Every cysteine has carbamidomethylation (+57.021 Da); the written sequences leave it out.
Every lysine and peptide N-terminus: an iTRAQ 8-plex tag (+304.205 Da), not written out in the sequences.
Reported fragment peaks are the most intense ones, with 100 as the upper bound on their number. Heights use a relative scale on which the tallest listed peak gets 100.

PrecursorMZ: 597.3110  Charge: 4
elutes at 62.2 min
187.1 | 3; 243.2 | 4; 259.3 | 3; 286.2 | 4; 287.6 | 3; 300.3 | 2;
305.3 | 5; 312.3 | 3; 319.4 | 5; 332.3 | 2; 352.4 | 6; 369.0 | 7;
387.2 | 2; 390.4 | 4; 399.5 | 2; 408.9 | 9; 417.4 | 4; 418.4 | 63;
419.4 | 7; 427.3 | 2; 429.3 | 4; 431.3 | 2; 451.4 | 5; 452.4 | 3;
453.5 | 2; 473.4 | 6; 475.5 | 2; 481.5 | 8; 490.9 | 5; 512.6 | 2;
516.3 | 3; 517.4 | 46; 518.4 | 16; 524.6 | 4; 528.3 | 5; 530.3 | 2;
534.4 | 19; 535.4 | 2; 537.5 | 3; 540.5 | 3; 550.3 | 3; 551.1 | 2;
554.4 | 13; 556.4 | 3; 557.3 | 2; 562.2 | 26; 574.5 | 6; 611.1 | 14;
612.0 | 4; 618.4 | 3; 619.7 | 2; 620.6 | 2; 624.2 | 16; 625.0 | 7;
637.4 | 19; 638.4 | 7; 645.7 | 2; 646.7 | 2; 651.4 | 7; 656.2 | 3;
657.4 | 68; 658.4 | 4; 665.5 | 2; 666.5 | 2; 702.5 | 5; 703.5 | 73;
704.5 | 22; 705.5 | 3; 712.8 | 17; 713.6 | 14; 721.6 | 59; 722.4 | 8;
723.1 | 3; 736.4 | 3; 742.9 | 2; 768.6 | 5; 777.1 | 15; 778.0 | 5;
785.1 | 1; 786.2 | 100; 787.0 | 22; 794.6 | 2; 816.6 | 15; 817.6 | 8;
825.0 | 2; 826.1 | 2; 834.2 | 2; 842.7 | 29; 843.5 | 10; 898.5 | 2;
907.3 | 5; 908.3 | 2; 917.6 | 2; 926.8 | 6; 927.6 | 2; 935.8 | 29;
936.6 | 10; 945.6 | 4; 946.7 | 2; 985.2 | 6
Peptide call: IVGELEQM[Oxidation]VSEDVPLDHR [99%]
Modified residues: oxidation on M8 | Monoisotopic mass: 2385.2153 Da | Mass error: -0.2 ppm | Share of listed intensity explained: 69% | Backbone bonds with an ion: 12 of 17 | Source protein: Vigilin (Hdlbp, Q9Z1A6)
Assigned peaks:
m/z 312.3: y2
m/z 390.4: a1
m/z 408.9: b5²⁺
m/z 418.4: b1
m/z 419.4: b1 13C
m/z 517.4: b2
m/z 518.4: b2 13C
m/z 534.4: y9²⁺
m/z 562.2: y14³⁺
m/z 574.5: b3
m/z 611.1: b8²⁺
m/z 624.2: y16³⁺
m/z 637.4: y5
m/z 638.4: y5 13C
m/z 657.4: y11²⁺
m/z 703.5: b4
m/z 704.5: b4 13C
m/z 721.6: y12²⁺
m/z 736.4: y6
m/z 777.1: y13-H2O²⁺
m/z 786.2: y13²⁺
m/z 816.6: b5
m/z 817.6: b5 13C
m/z 842.7: y14²⁺
m/z 935.8: y16²⁺
m/z 945.6: b6
m/z 946.7: b6 13C

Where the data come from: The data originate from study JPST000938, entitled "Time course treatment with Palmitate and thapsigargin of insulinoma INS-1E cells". The sample was obtained from Rattus rattus. Experimental condition: material: INS-1E insulinoma cells; strain: INS-1E. Protein digestion was performed with trypsin. Tandem mass spectra were obtained on LTQ Orbitrap Velos by means of CID fragmentation. Fragment masses are of low resolution, good to about 0.5 m/z.